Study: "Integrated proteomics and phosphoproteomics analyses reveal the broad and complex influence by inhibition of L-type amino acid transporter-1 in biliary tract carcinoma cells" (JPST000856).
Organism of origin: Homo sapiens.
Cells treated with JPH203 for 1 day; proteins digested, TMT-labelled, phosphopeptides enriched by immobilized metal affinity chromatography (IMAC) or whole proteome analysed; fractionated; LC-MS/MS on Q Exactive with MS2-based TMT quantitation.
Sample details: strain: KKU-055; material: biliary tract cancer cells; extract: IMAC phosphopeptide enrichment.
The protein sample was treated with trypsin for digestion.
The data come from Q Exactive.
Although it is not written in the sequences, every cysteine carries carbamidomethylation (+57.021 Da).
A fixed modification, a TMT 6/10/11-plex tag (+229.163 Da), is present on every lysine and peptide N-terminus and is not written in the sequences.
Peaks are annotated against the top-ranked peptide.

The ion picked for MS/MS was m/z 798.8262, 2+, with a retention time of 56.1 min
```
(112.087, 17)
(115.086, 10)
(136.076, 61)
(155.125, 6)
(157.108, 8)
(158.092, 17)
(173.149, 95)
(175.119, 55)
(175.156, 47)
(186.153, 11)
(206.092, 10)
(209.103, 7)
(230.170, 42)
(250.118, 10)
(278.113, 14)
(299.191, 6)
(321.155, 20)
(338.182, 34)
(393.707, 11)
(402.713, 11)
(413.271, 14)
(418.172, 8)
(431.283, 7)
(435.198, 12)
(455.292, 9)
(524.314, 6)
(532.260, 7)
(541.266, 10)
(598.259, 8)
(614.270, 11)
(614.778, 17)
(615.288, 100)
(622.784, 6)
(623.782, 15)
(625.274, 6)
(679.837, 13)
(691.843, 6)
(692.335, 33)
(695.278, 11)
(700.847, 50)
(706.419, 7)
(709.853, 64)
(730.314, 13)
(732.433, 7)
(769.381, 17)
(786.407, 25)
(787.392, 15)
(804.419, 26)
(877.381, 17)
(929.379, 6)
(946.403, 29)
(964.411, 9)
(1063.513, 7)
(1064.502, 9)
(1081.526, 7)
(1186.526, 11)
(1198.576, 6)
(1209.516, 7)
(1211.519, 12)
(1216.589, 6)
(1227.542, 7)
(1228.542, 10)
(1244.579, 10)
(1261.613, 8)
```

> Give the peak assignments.
y1 +R: 175.119
y2 +Y: 338.182
y4 +YN: 615.288
y5 +D: 730.314
y6 +F: 877.381
y1-18: 157.108
y1-17: 158.092
y2-17: 321.155
y3-17: 435.198
y4-17: 598.259
y7-98: 946.403
b2-98: 455.292
immonium R-17: 112.087
immonium Y: 136.076
whole tag: 230.170

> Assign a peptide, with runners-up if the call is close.
S[+79.9663]RS[+79.9663]FDYNYR
Estimated probability: 0.99